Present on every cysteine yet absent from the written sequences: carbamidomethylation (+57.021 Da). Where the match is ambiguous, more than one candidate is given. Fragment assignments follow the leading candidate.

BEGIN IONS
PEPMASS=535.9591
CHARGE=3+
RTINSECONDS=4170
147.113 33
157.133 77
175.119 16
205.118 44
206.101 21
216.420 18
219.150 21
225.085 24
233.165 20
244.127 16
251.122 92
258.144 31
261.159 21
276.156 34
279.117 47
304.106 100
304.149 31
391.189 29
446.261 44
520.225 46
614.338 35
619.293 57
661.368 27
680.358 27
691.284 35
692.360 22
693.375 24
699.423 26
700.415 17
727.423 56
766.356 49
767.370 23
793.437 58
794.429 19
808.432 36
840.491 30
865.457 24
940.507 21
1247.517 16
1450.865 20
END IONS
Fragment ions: y1 at 147.113; y2 at 276.156; y3 at 391.189; y4 at 520.225; y5 at 619.293; y6 at 766.356; b5 at 614.338; b6 at 727.423; y2-H2O at 258.144
Suggested sequence: VNRPFLLFVEDEK (high, 99%)
Chemical formula: C75H116N18O21
Calculated mass: 1604.8562 Da
Error: -0.5 ppm
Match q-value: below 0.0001

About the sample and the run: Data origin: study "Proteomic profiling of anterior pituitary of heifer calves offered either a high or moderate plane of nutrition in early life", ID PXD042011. Source organism: Bos taurus. Protease: trypsin. Setup: Q Exactive HF, HCD.